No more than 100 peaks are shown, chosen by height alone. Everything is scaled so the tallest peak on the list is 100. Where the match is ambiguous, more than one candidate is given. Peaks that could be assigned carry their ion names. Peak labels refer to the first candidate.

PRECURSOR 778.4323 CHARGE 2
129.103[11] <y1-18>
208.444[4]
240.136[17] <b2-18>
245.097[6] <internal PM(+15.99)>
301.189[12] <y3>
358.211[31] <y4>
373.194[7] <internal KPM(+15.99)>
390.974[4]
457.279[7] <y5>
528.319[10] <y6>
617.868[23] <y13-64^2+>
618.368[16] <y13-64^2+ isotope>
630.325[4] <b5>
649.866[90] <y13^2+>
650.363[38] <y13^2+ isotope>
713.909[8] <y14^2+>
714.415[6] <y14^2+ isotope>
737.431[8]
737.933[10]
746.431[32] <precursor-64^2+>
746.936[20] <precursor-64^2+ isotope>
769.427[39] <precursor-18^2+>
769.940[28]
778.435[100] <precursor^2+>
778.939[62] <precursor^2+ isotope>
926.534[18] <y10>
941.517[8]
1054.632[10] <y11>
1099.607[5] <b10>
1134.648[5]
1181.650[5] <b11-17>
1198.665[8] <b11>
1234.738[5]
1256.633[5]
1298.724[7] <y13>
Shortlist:
1. EKPM(+15.99)KGEVIAVGPGK [99%]
Chemical formula: C68H118N18O21S; Calculated monoisotopic mass: 1554.8440 Da; Precursor mass error: +3.9 ppm; Precursor neutral mass: 1554.850 Da; Order not fixed by the main ion series: P3-M4, G6-I9, P13-K15

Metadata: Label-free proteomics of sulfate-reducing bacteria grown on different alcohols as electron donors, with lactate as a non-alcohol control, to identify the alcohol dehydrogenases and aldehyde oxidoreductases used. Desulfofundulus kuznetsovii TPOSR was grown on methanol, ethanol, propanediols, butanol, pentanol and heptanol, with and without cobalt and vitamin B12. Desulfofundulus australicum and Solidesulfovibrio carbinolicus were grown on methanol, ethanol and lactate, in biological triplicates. Proteolytic enzyme: trypsin. Fragmentation: HCD; instrument: Orbitrap Exploris 480.